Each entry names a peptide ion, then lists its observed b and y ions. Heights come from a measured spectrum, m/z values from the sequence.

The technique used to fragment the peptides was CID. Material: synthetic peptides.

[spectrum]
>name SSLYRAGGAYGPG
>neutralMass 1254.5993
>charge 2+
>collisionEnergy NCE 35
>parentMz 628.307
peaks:
mz:230.114 ab:290 [y3]
mz:288.155 ab:30 [b3]
mz:368.193 ab:10 [b7^2+]
mz:393.177 ab:310 [y4]
mz:432.222 ab:20 [b9^2+]
mz:451.219 ab:30 [b4]
mz:464.214 ab:70 [y5]
mz:484.733 ab:40 [y10^2+]
mz:513.754 ab:60 [b10^2+]
mz:521.235 ab:230 [y6]
mz:541.275 ab:300 [y11^2+]
mz:542.265 ab:140 [b11^2+]
mz:578.257 ab:210 [y7]
mz:584.791 ab:80 [y12^2+]
mz:590.791 ab:80 [b12^2+]
mz:607.320 ab:330 [b5]
mz:649.294 ab:210 [y8]
mz:678.357 ab:190 [b6]
mz:735.378 ab:210 [b7]
mz:792.400 ab:130 [b8]
mz:805.395 ab:210 [y9]
mz:863.437 ab:799 [b9]
mz:968.458 ab:220 [y10]
mz:1026.500 ab:999 [b10]
mz:1081.542 ab:40 [y11]
mz:1083.522 ab:919 [b11]

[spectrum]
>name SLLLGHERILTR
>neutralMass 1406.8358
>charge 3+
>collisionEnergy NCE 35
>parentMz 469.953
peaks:
mz:201.123 ab:110 [b2]
mz:314.207 ab:110 [b3]
mz:394.243 ab:20 [y6^2+]
mz:427.292 ab:20 [b4]
mz:462.772 ab:40 [y7^2+]
mz:491.283 ab:420 [y8^2+]
mz:547.825 ab:509 [y9^2+]
mz:604.367 ab:999 [y10^2+]

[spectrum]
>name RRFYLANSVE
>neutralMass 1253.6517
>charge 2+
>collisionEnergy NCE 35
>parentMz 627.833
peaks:
mz:247.129 ab:50 [y2]
mz:313.210 ab:50 [b2]
mz:334.161 ab:10 [y3]
mz:368.716 ab:60 [b5^2+]
mz:404.235 ab:110 [b6^2+]
mz:448.204 ab:20 [y4]
mz:460.278 ab:30 [b3]
mz:461.256 ab:260 [b7^2+]
mz:504.772 ab:999 [b8^2+]
mz:519.241 ab:40 [y5]
mz:554.307 ab:360 [b9^2+]
mz:736.425 ab:50 [b5]
mz:795.388 ab:20 [y7]
mz:807.462 ab:50 [b6]
mz:921.505 ab:40 [b7]
mz:942.457 ab:20 [y8]
mz:1008.537 ab:40 [b8]
mz:1098.558 ab:50 [y9]

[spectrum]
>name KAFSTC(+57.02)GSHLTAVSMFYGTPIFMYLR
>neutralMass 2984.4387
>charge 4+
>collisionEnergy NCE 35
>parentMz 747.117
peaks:
mz:288.203 ab:20 [y2]
mz:365.191 ab:10 [y5^2+]
mz:397.526 ab:20 [b11^3+]
mz:420.189 ab:20 [b8^2+]
mz:451.266 ab:90 [y3]
mz:470.260 ab:320 [y7^2+]
mz:483.238 ab:20 [b14^3+]
mz:488.719 ab:60 [b9^2+]
mz:520.784 ab:60 [y8^2+]
mz:526.918 ab:40 [b15^3+]
mz:535.287 ab:20 [b5]
mz:545.261 ab:110 [b10^2+]
mz:549.294 ab:40 [y9^2+]
mz:575.941 ab:100 [b16^3+]
mz:582.307 ab:110 [y4]
mz:595.785 ab:60 [b11^2+]
mz:630.826 ab:180 [y10^2+]
mz:631.303 ab:190 [b12^2+]
mz:649.303 ab:180 [b18^3+]
mz:680.838 ab:180 [b13^2+]
mz:682.985 ab:400 [b19^3+]
mz:695.318 ab:170 [b6]
mz:704.360 ab:110 [y11^2+]
mz:715.336 ab:240 [b20^3+]
mz:724.354 ab:210 [b14^2+]
mz:729.375 ab:460 [y5]
mz:752.340 ab:20 [b7]
mz:764.383 ab:50 [y20^3+]
mz:789.874 ab:390 [b15^2+]
mz:802.054 ab:30 [b22^3+]
mz:813.396 ab:80 [y13^2+]
mz:817.727 ab:40 [y21^3+]
mz:839.372 ab:20 [b8]
mz:842.459 ab:140 [y6]
mz:851.409 ab:70 [y22^3+]
mz:862.931 ab:60 [y14^2+]
mz:863.408 ab:999 [b16^2+]
mz:880.420 ab:60 [y23^3+]
mz:898.449 ab:40 [y15^2+]
mz:900.088 ab:90 [b24^3+]
mz:929.443 ab:60 [y24^3+]
mz:937.783 ab:30 [b25^3+]
mz:939.512 ab:559 [y7]
mz:944.940 ab:440 [b17^2+]
mz:948.973 ab:30 [y16^2+]
mz:953.122 ab:110 [y25^3+]
mz:973.450 ab:240 [b18^2+]
mz:976.431 ab:50 [b9]
mz:1005.515 ab:50 [y17^2+]
mz:1023.974 ab:230 [b19^2+]
mz:1040.560 ab:60 [y8]
mz:1072.501 ab:30 [b20^2+]
mz:1089.515 ab:10 [b10]
mz:1097.581 ab:100 [y9]
mz:1117.560 ab:10 [y19^2+]
mz:1129.043 ab:20 [b21^2+]
mz:1146.071 ab:10 [y20^2+]
mz:1190.562 ab:10 [b11]
mz:1202.577 ab:20 [b22^2+]
mz:1260.645 ab:20 [y10]
mz:1261.599 ab:20 [b12]
mz:1349.629 ab:10 [b24^2+]

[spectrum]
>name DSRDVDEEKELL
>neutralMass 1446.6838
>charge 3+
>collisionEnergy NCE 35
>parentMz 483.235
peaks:
mz:245.186 ab:20 [y2]
mz:287.135 ab:20 [b5^2+]
mz:344.648 ab:100 [b6^2+]
mz:359.167 ab:20 [b3]
mz:380.708 ab:30 [y6^2+]
mz:409.170 ab:70 [b7^2+]
mz:438.221 ab:60 [y7^2+]
mz:474.194 ab:110 [b4]
mz:502.324 ab:70 [y4]
mz:537.739 ab:20 [b9^2+]
mz:545.269 ab:10 [y9^2+]
mz:573.263 ab:70 [b5]
mz:602.260 ab:150 [b10^2+]
mz:623.320 ab:20 [y10^2+]
mz:631.366 ab:100 [y5]
mz:658.802 ab:999 [b11^2+]
mz:688.290 ab:60 [b6]
mz:760.409 ab:50 [y6]
mz:817.332 ab:20 [b7]
mz:875.436 ab:20 [y7]
mz:946.375 ab:20 [b8]

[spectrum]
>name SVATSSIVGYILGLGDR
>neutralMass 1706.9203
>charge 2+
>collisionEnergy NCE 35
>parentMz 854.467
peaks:
mz:290.146 ab:30 [y2]
mz:347.167 ab:242 [y3]
mz:359.193 ab:30 [b4]
mz:446.225 ab:61 [b5]
mz:460.251 ab:151 [y4]
mz:517.273 ab:878 [y5]
mz:531.801 ab:121 [y10^2+]
mz:630.357 ab:515 [y6]
mz:646.341 ab:61 [b7]
mz:725.899 ab:151 [y14^2+]
mz:743.441 ab:333 [y7]
mz:745.409 ab:151 [b8]
mz:761.417 ab:121 [y15^2+]
mz:802.430 ab:61 [b9]
mz:810.951 ab:30 [y16^2+]
mz:906.504 ab:272 [y8]
mz:963.526 ab:999 [y9]
mz:965.494 ab:91 [b10]
mz:1062.594 ab:757 [y10]
mz:1078.578 ab:151 [b11]
mz:1175.678 ab:151 [y11]
mz:1191.662 ab:333 [b12]
mz:1248.683 ab:91 [b13]
mz:1262.710 ab:151 [y12]
mz:1349.742 ab:91 [y13]
mz:1361.767 ab:182 [b14]
mz:1418.789 ab:30 [b15]
mz:1533.816 ab:61 [b16]

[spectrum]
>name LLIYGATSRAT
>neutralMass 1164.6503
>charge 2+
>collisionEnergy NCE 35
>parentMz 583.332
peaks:
mz:191.103 ab:40 [y2]
mz:227.175 ab:250 [b2]
mz:340.259 ab:200 [b3]
mz:347.204 ab:100 [y3]
mz:413.706 ab:20 [y8^2+]
mz:434.236 ab:150 [y4]
mz:470.248 ab:260 [y9^2+]
mz:488.285 ab:579 [b9^2+]
mz:503.323 ab:160 [b4]
mz:523.803 ab:999 [b10^2+]
mz:526.790 ab:40 [y10^2+]
mz:535.283 ab:210 [y5]
mz:560.344 ab:100 [b5]
mz:606.321 ab:140 [y6]
mz:631.381 ab:130 [b6]
mz:663.342 ab:619 [y7]
mz:732.429 ab:80 [b7]
mz:819.461 ab:60 [b8]
mz:826.405 ab:689 [y8]
mz:939.489 ab:310 [y9]
mz:975.562 ab:280 [b9]
mz:1046.599 ab:100 [b10]
mz:1052.573 ab:10 [y10]

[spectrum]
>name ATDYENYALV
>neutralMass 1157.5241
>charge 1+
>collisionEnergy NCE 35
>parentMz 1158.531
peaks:
mz:579.314 ab:40 [y5]
mz:580.225 ab:10 [b5]
mz:694.268 ab:40 [b6]
mz:857.331 ab:260 [b7]
mz:928.368 ab:470 [b8]
mz:1041.452 ab:999 [b9]

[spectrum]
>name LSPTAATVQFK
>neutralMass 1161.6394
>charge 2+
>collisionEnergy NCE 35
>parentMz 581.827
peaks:
mz:201.123 ab:20 [b2]
mz:399.224 ab:10 [b4]
mz:422.240 ab:20 [y3]
mz:470.261 ab:40 [b5]
mz:481.769 ab:999 [y9^2+]
mz:521.308 ab:30 [y4]
mz:525.285 ab:30 [y10^2+]
mz:541.298 ab:20 [b6]
mz:622.356 ab:30 [y5]
mz:642.346 ab:20 [b7]
mz:693.393 ab:70 [y6]
mz:741.414 ab:10 [b8]
mz:764.430 ab:30 [y7]
mz:869.473 ab:20 [b9]
mz:962.531 ab:70 [y9]

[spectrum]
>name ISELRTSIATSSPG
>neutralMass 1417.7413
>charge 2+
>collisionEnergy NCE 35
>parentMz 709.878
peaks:
mz:260.124 ab:60 [y3]
mz:347.156 ab:50 [y4]
mz:448.204 ab:60 [y5]
mz:519.241 ab:140 [y6]
mz:536.803 ab:10 [b10^2+]
mz:580.320 ab:20 [b11^2+]
mz:599.351 ab:40 [b5]
mz:609.820 ab:120 [y12^2+]
mz:623.836 ab:180 [b12^2+]
mz:632.325 ab:40 [y7]
mz:653.336 ab:10 [y13^2+]
mz:672.362 ab:30 [b13^2+]
mz:700.399 ab:130 [b6]
mz:787.431 ab:60 [b7]
mz:820.405 ab:20 [y9]
mz:900.515 ab:290 [b8]
mz:971.552 ab:260 [b9]
mz:976.506 ab:20 [y10]
mz:1072.600 ab:250 [b10]
mz:1089.590 ab:20 [y11]
mz:1159.632 ab:160 [b11]
mz:1246.664 ab:999 [b12]

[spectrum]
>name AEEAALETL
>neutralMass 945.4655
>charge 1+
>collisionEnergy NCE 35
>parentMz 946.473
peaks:
mz:330.130 ab:50 [b3]
mz:401.167 ab:20 [b4]
mz:472.204 ab:90 [b5]
mz:475.276 ab:40 [y4]
mz:546.313 ab:30 [y5]
mz:585.288 ab:450 [b6]
mz:617.350 ab:40 [y6]
mz:714.330 ab:879 [b7]
mz:746.393 ab:40 [y7]
mz:815.378 ab:999 [b8]

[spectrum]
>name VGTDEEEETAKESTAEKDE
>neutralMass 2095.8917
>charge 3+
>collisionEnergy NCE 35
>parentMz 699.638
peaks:
mz:258.145 ab:34 [b3]
mz:263.087 ab:45 [y2]
mz:373.172 ab:34 [b4]
mz:391.182 ab:57 [y3]
mz:502.214 ab:45 [b5]
mz:518.743 ab:45 [y9^2+]
mz:520.225 ab:68 [y4]
mz:554.262 ab:57 [y10^2+]
mz:591.262 ab:159 [y5]
mz:595.265 ab:45 [b11^2+]
mz:604.786 ab:125 [y11^2+]
mz:631.257 ab:23 [b6]
mz:669.307 ab:148 [y12^2+]
mz:692.310 ab:45 [y6]
mz:733.828 ab:159 [y13^2+]
mz:753.826 ab:34 [b14^2+]
mz:779.342 ab:125 [y7]
mz:789.344 ab:79 [b15^2+]
mz:798.350 ab:238 [y14^2+]
mz:853.866 ab:136 [b16^2+]
mz:862.871 ab:477 [y15^2+]
mz:908.384 ab:170 [y8]
mz:917.913 ab:45 [b17^2+]
mz:920.384 ab:431 [y16^2+]
mz:970.908 ab:670 [y17^2+]
mz:975.427 ab:45 [b18^2+]
mz:990.390 ab:307 [b9]
mz:999.419 ab:999 [y18^2+]
mz:1061.427 ab:34 [b10]